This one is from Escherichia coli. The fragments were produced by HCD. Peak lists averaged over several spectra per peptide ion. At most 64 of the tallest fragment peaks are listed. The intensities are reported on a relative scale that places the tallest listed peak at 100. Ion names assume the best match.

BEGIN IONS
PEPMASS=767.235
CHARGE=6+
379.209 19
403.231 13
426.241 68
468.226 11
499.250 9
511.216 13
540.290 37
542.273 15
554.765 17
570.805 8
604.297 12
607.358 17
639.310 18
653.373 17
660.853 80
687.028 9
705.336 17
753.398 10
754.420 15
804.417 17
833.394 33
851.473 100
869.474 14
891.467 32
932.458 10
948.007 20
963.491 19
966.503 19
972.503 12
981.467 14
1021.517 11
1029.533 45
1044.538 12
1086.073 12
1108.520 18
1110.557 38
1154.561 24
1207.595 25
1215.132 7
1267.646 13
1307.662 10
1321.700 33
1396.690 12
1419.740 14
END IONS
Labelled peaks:
* 403.23 = y3
* 540.29 = y4
* 653.37 = y5
* 754.42 = y6
* 851.47 = y7
* 426.24 = y7++
* 966.50 = y8
* 1154.56 = y10
* 1267.65 = y11
* 1396.69 = y12
* 891.47 = y16++
* 948.01 = y17++
* 379.21 = b3
* 542.27 = b4
* 705.34 = b5
* 833.39 = b6
* 1108.52 = b8
* 554.77 = b8++
* 1207.60 = b9
* 604.30 = b9++
* 1419.74 = b11
* 972.50 = b16++
* 1029.53 = b17++
* 1086.07 = b18++
* 963.49 = b16-H2O++
* 511.22 = int(PSPDN)
Candidate sequences:
  LQHYYQFQVVIKPSPDNIQELYLGSLKELGMDPTIHDIR, 99%
Elemental formula: C210H325N53O61S
Cleavages seen: 21 of 38
From protein: Glycine--tRNA ligase alpha subunit (glyQ, P00960)
Residues: 77-115
Taxon: Escherichia coli
Stretches of unproven order: L1-H3, F7-Q8, V10-I11, K12-D16, Q19-Y22, G24-K27, G30-M31, D37-R39